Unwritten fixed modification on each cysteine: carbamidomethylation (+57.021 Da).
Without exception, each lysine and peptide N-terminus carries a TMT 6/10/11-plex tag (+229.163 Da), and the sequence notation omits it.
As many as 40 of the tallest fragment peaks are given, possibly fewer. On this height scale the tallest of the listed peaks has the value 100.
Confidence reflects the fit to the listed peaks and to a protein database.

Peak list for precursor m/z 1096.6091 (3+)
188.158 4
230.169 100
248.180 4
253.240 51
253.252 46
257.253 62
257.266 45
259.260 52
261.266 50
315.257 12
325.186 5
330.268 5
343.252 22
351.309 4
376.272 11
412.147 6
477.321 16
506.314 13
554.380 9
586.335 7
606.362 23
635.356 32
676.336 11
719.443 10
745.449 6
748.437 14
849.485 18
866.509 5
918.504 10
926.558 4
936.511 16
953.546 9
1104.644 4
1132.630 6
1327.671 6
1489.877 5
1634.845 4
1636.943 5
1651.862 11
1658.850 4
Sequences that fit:
  LYEITSPVKFPQVEGSTSFIETK | 0.99
Modifications: only the fixed ones
Theoretical neutral mass: 3286.8309 Da
Precursor error: -7.7 ppm
Backbone bonds with an ion: 16 of 22
From protein: Uncharacterized protein (MGAL_10B021952, A0A8B6G8U4)
Protein positions: 135-157
Order not shown by the fragments: P7-V8, P11-V13, E14-T17
Labelled peaks: y1 at 376.272 | y2 at 477.321 | y3 at 606.362 | y4 at 719.443 | y5 at 866.509 | y6 at 953.546 | y10 at 1327.671 | y13 at 1651.862 | b1 at 343.252 | b2 at 506.314 | b3 at 635.356 | b4 at 748.437 | b5 at 849.485 | b6 at 936.511 | b8 at 1132.630 | b9 at 1489.877 | b9++ at 745.449 | b10 at 1636.943 | y13-NH3 at 1634.845 | b6-H2O at 918.504 | a1 at 315.257 | a8 at 1104.644 | int PQV at 325.186 | int PVK at 554.380 | int PVKFPQ at 926.558 | intact tag at 230.169

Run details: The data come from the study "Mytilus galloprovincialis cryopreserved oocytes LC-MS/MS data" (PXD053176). Taxon: Mytilus galloprovincialis. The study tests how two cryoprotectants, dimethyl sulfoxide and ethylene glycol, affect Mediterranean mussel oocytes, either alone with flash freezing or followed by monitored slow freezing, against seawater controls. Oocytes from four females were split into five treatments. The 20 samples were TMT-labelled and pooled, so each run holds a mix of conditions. The sample: material: oocytes; multiplexed conditions: seawater control, DMSO 1.5 M, ethylene glycol 1.5 M, each cryoprotectant with flash freezing or monitored slow freezing; fraction: 7. Digest: trypsin. Instrument of acquisition: LTQ Orbitrap Elite.